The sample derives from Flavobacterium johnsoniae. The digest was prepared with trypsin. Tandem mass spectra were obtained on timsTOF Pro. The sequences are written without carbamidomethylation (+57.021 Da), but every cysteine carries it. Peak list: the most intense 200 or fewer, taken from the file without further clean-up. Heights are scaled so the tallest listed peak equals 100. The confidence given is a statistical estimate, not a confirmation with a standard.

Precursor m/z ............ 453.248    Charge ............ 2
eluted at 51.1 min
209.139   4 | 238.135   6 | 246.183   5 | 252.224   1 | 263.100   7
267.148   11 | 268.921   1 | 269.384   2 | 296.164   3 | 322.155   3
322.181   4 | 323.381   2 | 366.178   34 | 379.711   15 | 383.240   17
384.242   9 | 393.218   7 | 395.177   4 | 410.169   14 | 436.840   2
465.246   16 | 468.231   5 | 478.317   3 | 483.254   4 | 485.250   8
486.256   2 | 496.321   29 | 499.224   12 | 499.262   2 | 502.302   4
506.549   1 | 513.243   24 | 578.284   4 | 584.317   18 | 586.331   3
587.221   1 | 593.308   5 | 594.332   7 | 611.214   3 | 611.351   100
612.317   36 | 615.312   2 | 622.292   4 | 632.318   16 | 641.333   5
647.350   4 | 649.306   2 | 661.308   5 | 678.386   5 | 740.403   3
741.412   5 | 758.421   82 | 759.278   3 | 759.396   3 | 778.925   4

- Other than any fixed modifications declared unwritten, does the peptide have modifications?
  Nope.

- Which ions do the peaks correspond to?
  611.351 is y5; 758.421 is y6; 366.178 is internal DLH; 496.321 is y4; 513.243 is internal FDLH; 383.240 is y3; 465.246 is internal DLHV; 379.711 is y6++; 410.169 is b3; 267.148 is a2; 384.242 is y3 isotope; 594.332 is y5-NH3; 263.100 is internal FD; 246.183 is y2; 759.396 is b6; 478.317 is y4-H2O; 740.403 is y6-H2O

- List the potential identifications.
  #1 FFDLHVK: 0.99

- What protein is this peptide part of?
  Starvation-inducible DNA-binding protein (SAMN05444388_102322, A0A1M5J1B0), residues 46 to 52 (shared; other genes: 1).

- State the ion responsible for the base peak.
  The peak at m/z 611.351 is assigned to y5, which represents the last 5 residues (DLHVK), charge 1+.

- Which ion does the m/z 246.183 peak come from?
  Ion: y2. m/z: 246.183. Corresponds to the last 2 residues (VK), charge 1+.